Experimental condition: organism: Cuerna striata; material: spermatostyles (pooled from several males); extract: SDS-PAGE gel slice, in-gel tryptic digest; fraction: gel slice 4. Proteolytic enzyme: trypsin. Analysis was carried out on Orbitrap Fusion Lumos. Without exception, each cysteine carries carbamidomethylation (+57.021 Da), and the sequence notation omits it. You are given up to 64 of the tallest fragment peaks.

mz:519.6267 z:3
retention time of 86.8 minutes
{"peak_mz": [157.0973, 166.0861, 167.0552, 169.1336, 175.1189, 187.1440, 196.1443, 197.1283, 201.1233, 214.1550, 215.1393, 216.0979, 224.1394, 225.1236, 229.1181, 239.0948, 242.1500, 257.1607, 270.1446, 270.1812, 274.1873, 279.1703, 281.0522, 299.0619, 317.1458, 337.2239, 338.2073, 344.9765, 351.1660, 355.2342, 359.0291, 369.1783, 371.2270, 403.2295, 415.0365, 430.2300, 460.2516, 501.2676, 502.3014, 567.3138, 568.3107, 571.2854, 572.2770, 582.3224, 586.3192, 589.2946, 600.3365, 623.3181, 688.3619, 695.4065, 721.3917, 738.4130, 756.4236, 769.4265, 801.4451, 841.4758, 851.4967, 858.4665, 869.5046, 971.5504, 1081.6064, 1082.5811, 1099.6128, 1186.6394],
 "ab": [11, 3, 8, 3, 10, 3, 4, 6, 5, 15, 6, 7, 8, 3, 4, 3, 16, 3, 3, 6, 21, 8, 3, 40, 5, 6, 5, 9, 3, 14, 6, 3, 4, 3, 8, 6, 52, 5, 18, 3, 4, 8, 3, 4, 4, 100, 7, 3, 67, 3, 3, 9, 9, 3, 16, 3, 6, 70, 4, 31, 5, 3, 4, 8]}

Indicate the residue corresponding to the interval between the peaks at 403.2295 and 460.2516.
Subtraction gives 57.0221, which matches the residue mass of glycine (G) (57.0215).

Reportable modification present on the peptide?
No, none to report.

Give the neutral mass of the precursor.
Neutral mass: 1555.858 Da; formula: (m/z − 1.00728) × 3.

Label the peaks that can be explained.
175.1189 → y1
274.1873 → y2
403.2295 → y3
460.2516 → y4
589.2946 → y5
688.3619 → y6
801.4451 → y7
858.4665 → y8
971.5504 → y9
1099.6128 → y10
1186.6394 → y11
157.0973 → b2
270.1812 → b3
371.2270 → b4
586.3192 → b6
756.4236 → b8
869.5046 → b9
257.1607 → y2-NH3
571.2854 → y5-H2O
1081.6064 → y10-H2O
1082.5811 → y10-NH3
568.3107 → b6-H2O
738.4130 → b8-H2O
851.4967 → b9-H2O
187.1440 → int. LT-CO
197.1283 → int. LT-H2O
201.1233 → int. VE-CO
214.1550 → int. QL-CO
215.1393 → int. LT
216.0979 → int. SQ
229.1181 → int. VE
242.1500 → int. QL
317.1458 → int. TSQ
430.2300 → int. LTSQ

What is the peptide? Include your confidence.
GVLTSQLGLVEGEVR, probability 0.99

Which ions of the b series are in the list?
b2, b3, b4, b6, b8 and b9.

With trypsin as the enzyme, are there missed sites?
No.

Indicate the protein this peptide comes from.
Cytosol aminopeptidase (g.14109, A0A1B6FE83, Cuerna arida), residues 75 to 89.